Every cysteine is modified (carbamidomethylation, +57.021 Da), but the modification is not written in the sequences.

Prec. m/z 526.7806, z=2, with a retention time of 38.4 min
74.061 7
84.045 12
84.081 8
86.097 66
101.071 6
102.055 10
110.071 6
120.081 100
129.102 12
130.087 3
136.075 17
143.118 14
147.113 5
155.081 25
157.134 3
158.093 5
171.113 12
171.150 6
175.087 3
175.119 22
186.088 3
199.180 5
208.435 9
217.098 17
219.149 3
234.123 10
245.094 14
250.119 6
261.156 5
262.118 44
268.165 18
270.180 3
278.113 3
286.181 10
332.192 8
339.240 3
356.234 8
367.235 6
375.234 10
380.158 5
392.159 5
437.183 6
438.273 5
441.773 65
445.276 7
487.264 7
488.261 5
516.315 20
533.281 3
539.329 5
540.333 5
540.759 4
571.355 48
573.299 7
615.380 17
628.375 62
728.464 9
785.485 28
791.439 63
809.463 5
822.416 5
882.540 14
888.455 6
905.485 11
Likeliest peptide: FNYGPVTVR
ID confidence: 99%
Mods: none; Formula: C49H73N13O13; Theoretical neutral mass: 1051.5451 Da; Neutral mass: 1051.547 Da
Peak labels: 120.081 imm(F); 791.439 y7; 628.375 y6; 571.355 y5; 262.118 b2; 155.081 internal-GP; 175.119 y1; 136.075 imm(Y); 245.094 b2-NH3; 905.485 y8; 375.234 y3; 286.181 y5^2+; 234.123 a2; 74.061 imm(T); 250.119 internal-NY-CO; 888.455 y8-NH3; 158.093 y1-NH3; 278.113 internal-NY
Likely co-fragmented peptide: VAPGLVAIAGGK (2+), giving 147.113 y1; 171.113 b2; 261.156 y3; 268.165 b3; 332.192 y4; 438.273 b5; 445.276 y5; 516.315 y6; 615.380 y7; 728.464 y8; 785.485 y9; 882.540 y10

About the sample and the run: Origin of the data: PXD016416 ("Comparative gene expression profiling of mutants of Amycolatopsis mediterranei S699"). The biological material was derived from Amycolatopsis mediterranei S699. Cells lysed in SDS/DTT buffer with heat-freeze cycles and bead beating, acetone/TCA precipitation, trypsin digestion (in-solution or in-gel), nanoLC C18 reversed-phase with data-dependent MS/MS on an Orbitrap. For digestion, trypsin was used. Acquisition instrument: Q Exactive.